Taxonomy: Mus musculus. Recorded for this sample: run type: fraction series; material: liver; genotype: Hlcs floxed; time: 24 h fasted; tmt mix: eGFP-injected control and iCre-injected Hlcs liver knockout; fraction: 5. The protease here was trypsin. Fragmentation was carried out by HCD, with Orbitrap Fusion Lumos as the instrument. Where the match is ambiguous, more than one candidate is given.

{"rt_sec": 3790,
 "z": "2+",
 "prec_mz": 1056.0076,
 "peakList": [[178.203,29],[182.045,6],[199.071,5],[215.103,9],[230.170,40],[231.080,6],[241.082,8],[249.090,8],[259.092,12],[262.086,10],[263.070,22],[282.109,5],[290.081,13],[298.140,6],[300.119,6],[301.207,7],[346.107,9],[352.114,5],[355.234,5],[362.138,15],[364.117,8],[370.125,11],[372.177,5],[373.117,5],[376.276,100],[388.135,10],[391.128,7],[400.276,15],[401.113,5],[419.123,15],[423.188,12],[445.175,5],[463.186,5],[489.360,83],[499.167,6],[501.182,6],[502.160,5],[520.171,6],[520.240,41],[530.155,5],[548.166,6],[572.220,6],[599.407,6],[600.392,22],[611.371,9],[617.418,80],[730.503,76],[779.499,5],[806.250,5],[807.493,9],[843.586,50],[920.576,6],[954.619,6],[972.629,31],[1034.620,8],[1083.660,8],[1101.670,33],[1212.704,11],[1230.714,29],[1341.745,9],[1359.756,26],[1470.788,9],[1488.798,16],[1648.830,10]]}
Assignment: VDM(+15.99)TC(+57.02)EEEEELLQLK(+229.16) - 99%
Modified residues: oxidation on M3, carbamidomethylation on C5 and a TMT 6/10/11-plex tag on K15; Chemical formula: C85[13C]4H148N19[15N]O34S2; Calculated monoisotopic mass: 2110.0013 Da; Matched intensity: 81%; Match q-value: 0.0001; Species: Mus musculus; Stretches of unproven order: V1-D2
Marked peaks: 376.276 y1, 489.360 y2, 617.418 y3, 730.503 y4, 843.586 y5, 972.629 y6, 1101.670 y7, 1230.714 y8, 1359.756 y9, 1488.798 y10, 1648.830 y11, 215.103 b2, 362.138 b3, 463.186 b4, 599.407 y3-18, 600.392 y3-17, 954.619 y6-18, 1083.660 y7-18, 1212.704 y8-18, 1341.745 y9-18, 1470.788 y10-18, 298.140 b3-64, 445.175 b4-18, 231.080 int. M(+15.99)T-18, 241.082 int. EE-18, 249.090 int. M(+15.99)T, 259.092 int. EE, 262.086 int. TC(+57.02), 263.070 int. DM(+15.99), 290.081 int. C(+57.02)E, 346.107 int. DM(+15.99)T-18, 355.234 int. LLQ, 364.117 int. DM(+15.99)T, 370.125 int. EEE-18, 372.177 int. EEL, 373.117 int. TC(+57.02)E-18, 388.135 int. EEE, 391.128 int. TC(+57.02)E, 401.113 int. C(+57.02)EE-18, 419.123 int. C(+57.02)EE, 520.171 int. TC(+57.02)EE, 548.166 int. C(+57.02)EEE, 230.170 tag ion